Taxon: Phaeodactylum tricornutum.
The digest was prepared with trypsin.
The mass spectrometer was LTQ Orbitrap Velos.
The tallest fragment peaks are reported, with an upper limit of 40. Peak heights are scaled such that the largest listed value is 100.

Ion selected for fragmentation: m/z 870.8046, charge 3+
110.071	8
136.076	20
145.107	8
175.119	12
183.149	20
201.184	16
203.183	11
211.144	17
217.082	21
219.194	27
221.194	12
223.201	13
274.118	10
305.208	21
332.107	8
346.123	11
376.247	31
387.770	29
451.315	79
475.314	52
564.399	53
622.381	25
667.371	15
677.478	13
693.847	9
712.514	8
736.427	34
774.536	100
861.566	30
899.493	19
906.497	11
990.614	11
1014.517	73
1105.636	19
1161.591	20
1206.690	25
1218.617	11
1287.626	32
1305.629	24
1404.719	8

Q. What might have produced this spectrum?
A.
1. [iTRAQ8plex]-AVFNYDFGSVTDESPIIK[iTRAQ8plex] (confidence 0.99)

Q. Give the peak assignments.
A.
- 136.076: Imm-Y
- 183.149: int(PI-CO)
- 211.144: int(PI)
- 217.082: int(TD)
- 332.107: int(DES)
- 346.123: int(TDE)
- 376.247: b1
- 387.770: y4++
- 451.315: y1
- 475.314: b2
- 564.399: y2
- 622.381: b3
- 677.478: y3
- 736.427: b4
- 774.536: y4
- 861.566: y5
- 899.493: b5
- 990.614: y6
- 1014.517: b6
- 1105.636: y7
- 1161.591: b7
- 1206.690: y8
- 1218.617: b8
- 1287.626: b9-H2O
- 1305.629: b9
- 1404.719: b10

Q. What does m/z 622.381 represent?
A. The peak at m/z 622.381 is assigned to b3, which represents the first 3 residues (AVF), charge 1+.

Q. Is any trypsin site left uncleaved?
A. Missed cleavages: none.